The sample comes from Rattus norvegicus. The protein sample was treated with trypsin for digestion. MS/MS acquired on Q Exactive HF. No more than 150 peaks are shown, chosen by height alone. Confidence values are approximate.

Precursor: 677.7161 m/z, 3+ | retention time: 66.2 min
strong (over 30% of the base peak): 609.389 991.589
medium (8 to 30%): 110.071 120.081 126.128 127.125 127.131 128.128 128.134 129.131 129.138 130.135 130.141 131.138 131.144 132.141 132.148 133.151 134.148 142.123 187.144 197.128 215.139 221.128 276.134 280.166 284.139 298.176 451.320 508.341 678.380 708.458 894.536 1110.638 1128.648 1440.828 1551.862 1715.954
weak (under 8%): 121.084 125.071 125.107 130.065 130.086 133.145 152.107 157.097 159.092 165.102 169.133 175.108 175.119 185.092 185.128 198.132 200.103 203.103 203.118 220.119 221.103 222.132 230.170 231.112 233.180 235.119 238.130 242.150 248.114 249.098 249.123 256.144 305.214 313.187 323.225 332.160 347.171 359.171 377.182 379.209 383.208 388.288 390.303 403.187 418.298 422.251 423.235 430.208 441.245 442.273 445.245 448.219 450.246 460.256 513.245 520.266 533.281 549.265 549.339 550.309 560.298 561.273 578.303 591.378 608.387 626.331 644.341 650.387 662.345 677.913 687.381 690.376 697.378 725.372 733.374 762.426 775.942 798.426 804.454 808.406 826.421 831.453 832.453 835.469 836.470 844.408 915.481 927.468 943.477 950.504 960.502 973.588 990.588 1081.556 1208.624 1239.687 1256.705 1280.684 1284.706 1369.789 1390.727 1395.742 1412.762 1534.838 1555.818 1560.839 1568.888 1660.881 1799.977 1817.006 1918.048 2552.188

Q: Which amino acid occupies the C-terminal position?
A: K = lysine.

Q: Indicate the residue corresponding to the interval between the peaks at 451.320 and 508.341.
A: The observed gap, 57.021, agrees with the residue mass of glycine (G), 57.021.

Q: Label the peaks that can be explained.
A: y1 at 451.320, y2 at 508.341, y3 at 609.389, y4 at 708.458, y5 at 894.536, y6 at 991.589, y7 at 1128.648, y8 at 1256.705, y9 at 1369.789, y10 at 1440.828, y11 at 1568.888, y12 at 1715.954, y13 at 1817.006, y14 at 1918.048, b2 at 215.139, b6 at 662.345, y3-H2O at 591.378, y6-H2O at 973.588, y7-H2O at 1110.638, y8-NH3 at 1239.687, y11-NH3 at 1551.862, y11-H2O 2+ at 775.942, y13-NH3 at 1799.977, b2-H2O at 197.128, b3-H2O at 298.176, b4-H2O at 445.245, b6-H2O at 644.341, b10-H2O 2+ at 560.298, a2 at 187.144, internal-TT-CO at 175.108, internal-TT-H2O at 185.092, internal-AL at 185.128, internal-QA at 200.103, internal-TT at 203.103, internal-TF-CO at 221.128, internal-TF-H2O at 231.112, internal-HP at 235.119, internal-LQ at 242.150, internal-TF at 249.123, internal-PW-CO at 256.144, internal-FQ at 276.134, internal-PW at 284.139, internal-QAL at 313.187, internal-FQA at 347.171, internal-TFQ-H2O at 359.171, internal-TFQ at 377.182, internal-LQH at 379.209, internal-PWV at 383.208, internal-QALQ at 441.245, internal-TFQA at 448.219, internal-ALQH at 450.246, internal-FQAL at 460.256, internal-HPWV at 520.266, H immonium at 110.071, F immonium at 120.081, W immonium at 159.092, whole tag at 305.214, tag reporter at 126.128, tag reporter at 127.125, tag reporter at 127.131, tag reporter at 128.128, tag reporter at 128.134, tag reporter at 129.131, tag reporter at 129.138, tag reporter at 130.135, tag reporter at 130.141, tag reporter at 131.138, tag reporter at 131.144, tag reporter at 132.141, tag reporter at 132.148, tag reporter at 133.145, tag reporter at 133.151, tag reporter at 134.148, F immonium iso1 at 121.084, b2-H2O iso1 at 198.132, internal-TF-CO iso1 at 222.132

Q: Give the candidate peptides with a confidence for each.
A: LTTFQALQHPWVTGK(tmtpro) (99%)

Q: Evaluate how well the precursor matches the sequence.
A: Error -0.5 ppm vs. calculated m/z 677.7164.